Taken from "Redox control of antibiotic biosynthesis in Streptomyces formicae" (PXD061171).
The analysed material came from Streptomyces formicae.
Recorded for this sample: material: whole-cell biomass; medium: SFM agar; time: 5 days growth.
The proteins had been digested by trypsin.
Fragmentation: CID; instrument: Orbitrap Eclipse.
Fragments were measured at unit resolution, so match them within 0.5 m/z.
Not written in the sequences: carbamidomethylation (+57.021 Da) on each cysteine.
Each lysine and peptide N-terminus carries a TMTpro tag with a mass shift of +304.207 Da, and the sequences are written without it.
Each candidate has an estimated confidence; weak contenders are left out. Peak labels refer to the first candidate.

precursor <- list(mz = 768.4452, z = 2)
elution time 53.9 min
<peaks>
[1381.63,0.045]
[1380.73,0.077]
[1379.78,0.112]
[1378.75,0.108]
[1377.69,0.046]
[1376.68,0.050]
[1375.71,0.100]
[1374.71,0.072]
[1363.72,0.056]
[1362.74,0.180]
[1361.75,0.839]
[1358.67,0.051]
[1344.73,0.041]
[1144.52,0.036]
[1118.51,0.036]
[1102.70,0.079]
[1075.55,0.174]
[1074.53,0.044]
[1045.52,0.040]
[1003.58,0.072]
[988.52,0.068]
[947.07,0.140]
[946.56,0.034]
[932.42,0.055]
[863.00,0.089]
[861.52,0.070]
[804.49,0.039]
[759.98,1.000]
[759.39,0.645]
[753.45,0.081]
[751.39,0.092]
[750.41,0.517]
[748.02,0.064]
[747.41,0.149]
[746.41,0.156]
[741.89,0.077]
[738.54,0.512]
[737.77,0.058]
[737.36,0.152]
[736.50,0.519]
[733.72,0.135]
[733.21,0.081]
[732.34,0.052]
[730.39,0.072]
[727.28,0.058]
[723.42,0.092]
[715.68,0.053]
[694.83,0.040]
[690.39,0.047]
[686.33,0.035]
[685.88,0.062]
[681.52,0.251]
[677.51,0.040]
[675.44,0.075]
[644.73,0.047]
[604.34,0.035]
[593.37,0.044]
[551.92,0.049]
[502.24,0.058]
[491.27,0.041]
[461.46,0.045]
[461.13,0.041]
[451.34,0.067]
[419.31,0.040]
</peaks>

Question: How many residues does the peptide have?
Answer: It has 12 residues.

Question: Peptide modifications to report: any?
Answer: The answer is no.

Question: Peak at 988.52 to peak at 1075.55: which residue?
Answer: The gap amounts to 87.03; the matching residue is serine (S) at residue mass 87.03.

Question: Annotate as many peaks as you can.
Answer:
b1 461.46
b11^2+ 681.52
y7-NH3 686.33
b4 732.34
p-H2O^2+ 759.39
y8 804.49
y10 988.52
b7 1003.58
y11 1075.55
b8 1102.70
b11-NH3 1344.73
b11 1361.75
b11 M+1 1362.74

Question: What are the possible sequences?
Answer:
1. RSAITAVVSGDR, 0.98